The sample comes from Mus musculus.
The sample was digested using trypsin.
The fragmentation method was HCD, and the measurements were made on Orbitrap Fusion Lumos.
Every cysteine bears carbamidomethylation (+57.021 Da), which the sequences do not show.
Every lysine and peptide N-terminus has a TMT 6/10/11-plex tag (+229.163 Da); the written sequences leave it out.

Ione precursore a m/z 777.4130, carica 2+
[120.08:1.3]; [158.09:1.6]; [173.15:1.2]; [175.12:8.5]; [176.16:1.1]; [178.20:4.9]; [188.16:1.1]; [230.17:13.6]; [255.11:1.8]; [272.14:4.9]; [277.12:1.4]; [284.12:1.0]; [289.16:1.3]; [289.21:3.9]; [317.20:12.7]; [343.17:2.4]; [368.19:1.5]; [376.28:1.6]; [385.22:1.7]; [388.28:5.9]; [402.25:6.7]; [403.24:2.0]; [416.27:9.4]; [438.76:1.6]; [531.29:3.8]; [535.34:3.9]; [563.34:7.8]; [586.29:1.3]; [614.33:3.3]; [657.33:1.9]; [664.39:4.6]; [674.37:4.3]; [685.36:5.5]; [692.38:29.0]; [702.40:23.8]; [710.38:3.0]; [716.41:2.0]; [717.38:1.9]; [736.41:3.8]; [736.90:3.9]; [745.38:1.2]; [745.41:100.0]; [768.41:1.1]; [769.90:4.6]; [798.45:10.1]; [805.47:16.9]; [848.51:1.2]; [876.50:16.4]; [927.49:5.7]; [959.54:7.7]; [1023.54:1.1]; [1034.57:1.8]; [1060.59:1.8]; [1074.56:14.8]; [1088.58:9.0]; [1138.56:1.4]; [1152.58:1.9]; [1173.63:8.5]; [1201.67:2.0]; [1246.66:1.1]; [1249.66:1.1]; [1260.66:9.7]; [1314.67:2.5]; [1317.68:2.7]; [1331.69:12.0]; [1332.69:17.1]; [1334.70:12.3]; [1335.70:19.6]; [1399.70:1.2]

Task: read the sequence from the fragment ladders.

Precursor (2+) at m/z 777.4130: neutral mass 1552.811 Da.

Stepping through the y ions from the C-terminus, beginning from water plus a proton (19.018):
y1 175.12: +156.10 = R
y2 289.16: +114.04 = N
y3 402.25: +113.09 = L/I
y4 531.29: +129.04 = E
y 1138.56: +607.27 = a stretch of undetermined residues
MH+ exceeds the last y ion by 415.26, corresponding to possibly W, or S + V, after taking off the terminal +229.16 (order not shown)

Reading the b ions from the N-terminus, with a proton (1.007) as the start:
b1 317.20: +316.19 = S with the terminal +229.16
b2 416.27: +99.07 = V
b3 563.34: +147.07 = F
b4 692.38: +129.04 = E
b5 805.47: +113.09 = L/I
b6 876.50: +71.03 = A
b7 1023.54: +147.04 = M(+15.99)
b8 1152.58: +129.04 = E
Remainder from the last b ion to MH+ minus water: 383.23 = a stretch of undetermined residues

For the matched peptide, SVFEIAM(ox)ELNR, the calculated mass is 1552.812 Da. The mass differences alone cannot distinguish L from I.

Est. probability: 0.99
Peak labels:
immonium F	120.08
y1-NH3	158.09
y1	175.12
tag ion	230.17
y2-NH3	272.14
y2	289.16
a1	289.21
b1	317.20
y3-NH3	385.22
a2	388.28
y3	402.25
b2	416.27
y4	531.29
a3	535.34
b3	563.34
y5-CH4SO	614.33
a4	664.39
b4-H2O	674.37
y6-CH4SO	685.36
b4	692.38
precursor-CH4SO^2+	745.41
precursor-H2O^2+	768.41
y7-CH4SO	798.45
b5	805.47
a6	848.51
b6	876.50
y8-CH4SO	927.49
b7-CH4SO	959.54
b7	1023.54
y9-CH4SO	1074.56
b8-CH4SO	1088.58
y9	1138.56
b8	1152.58
y10-CH4SO	1173.63
b9-CH4SO	1201.67